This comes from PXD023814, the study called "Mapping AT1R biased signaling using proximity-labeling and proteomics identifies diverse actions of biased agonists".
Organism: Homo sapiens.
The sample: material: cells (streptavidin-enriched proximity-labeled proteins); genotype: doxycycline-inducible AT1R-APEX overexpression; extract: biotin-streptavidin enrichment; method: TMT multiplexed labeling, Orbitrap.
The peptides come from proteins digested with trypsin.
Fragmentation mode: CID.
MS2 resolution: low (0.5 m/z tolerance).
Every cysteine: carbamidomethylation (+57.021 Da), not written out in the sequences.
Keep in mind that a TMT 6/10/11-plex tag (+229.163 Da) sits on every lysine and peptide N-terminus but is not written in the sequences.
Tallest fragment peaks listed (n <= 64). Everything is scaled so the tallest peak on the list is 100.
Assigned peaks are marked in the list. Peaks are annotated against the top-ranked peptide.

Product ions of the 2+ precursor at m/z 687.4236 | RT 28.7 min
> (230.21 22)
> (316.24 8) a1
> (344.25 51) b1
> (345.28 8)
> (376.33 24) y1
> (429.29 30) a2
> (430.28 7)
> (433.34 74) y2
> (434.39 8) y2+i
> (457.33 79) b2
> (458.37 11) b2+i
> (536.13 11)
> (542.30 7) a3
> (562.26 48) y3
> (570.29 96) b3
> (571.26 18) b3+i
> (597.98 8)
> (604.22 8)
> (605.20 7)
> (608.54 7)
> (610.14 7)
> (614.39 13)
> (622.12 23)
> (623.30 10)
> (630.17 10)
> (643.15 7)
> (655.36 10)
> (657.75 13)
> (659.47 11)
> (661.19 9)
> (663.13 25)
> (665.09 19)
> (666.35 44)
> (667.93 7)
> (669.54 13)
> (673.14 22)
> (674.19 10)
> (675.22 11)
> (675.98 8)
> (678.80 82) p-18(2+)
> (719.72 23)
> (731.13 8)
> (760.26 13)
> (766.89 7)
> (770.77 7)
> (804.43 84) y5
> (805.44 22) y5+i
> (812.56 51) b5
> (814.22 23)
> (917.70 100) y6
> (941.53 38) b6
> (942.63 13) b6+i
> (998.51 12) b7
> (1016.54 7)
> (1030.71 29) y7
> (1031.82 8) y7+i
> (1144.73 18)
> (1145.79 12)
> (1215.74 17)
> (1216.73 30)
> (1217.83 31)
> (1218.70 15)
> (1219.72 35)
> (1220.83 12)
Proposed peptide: NIILEEGK (moderate, 75%)